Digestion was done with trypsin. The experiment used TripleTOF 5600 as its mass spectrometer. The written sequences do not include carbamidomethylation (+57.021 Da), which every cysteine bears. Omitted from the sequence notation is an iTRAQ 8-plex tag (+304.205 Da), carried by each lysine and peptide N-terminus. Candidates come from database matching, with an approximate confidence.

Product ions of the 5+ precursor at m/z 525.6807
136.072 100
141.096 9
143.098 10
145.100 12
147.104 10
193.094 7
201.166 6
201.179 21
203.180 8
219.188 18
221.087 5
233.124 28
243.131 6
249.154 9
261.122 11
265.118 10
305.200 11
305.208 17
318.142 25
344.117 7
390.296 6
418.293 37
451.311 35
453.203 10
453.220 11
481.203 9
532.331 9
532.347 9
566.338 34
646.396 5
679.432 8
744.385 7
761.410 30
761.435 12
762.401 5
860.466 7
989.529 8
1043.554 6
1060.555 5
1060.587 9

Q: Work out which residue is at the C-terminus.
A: K = lysine.

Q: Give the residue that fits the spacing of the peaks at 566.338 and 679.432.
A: Delta = 113.094; match: leucine or isoleucine (L/I) (residue mass 113.084).

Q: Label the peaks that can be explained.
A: [(451.31, "y1+ +K"), (566.34, "y2+ +D"), (679.43, "y3+ +L"), (418.29, "b1+ +I"), (532.35, "b2+ +N"), (761.41, "b4+ +ND"), (860.47, "b5+ +V"), (989.53, "b6+ +E"), (1060.56, "b7+ +A"), (744.39, "b4-NH3+"), (390.30, "a1+"), (318.14, "int. PYG"), (344.12, "int. NND"), (481.20, "int. PYGY")]

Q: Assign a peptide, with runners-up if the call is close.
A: INNDVEAPYGYIEYLDK
Confidence: 0.99